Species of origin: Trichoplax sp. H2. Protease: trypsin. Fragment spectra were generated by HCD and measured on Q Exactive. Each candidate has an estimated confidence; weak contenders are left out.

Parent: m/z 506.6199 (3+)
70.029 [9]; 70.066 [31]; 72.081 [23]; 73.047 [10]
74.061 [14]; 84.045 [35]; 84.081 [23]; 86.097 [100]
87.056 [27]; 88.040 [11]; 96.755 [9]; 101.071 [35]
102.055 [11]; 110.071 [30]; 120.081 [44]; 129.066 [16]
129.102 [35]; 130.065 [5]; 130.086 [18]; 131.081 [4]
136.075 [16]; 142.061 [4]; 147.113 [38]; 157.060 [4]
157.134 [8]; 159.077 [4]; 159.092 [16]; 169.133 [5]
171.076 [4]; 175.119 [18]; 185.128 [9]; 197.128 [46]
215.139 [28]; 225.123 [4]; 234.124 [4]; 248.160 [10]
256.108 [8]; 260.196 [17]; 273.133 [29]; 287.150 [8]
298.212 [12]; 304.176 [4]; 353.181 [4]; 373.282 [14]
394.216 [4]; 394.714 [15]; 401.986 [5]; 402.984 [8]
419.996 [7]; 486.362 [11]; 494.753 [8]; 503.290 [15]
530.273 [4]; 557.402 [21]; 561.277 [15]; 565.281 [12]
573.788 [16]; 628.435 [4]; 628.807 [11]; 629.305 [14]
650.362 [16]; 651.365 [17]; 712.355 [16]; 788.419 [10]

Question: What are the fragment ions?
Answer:
147.113: y1
74.061: y1²⁺
260.196: y2
373.282: y3
486.362: y4
557.402: y5
628.435: y6
304.176: b2
561.277: b4
129.102: y1-H2O
130.086: y1-NH3
287.150: b2-NH3
298.212: internal-AIL
84.045: imm E-H2O
84.081: imm K-NH3
86.097: imm L/I
87.056: imm N
101.071: imm Q
102.055: imm E
120.081: imm F

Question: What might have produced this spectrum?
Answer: FRQETNNAAILLK
Confidence: 0.99
Could also be: n/a

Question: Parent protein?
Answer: ADF-H domain-containing protein (TRIADDRAFT_61212, B3SAC4, Trichoplax adhaerens), residues 89 to 101.

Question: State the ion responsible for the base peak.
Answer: That peak, m/z 86.097, is imm L/I: the immonium ion of leucine or isoleucine.

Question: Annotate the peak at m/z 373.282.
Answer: The peak at m/z 373.282 belongs to y3, i.e. the last 3 residues (LLK), charge 1+.

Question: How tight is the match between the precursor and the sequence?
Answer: With a calculated m/z of 506.6193, the error comes to +1.1 ppm.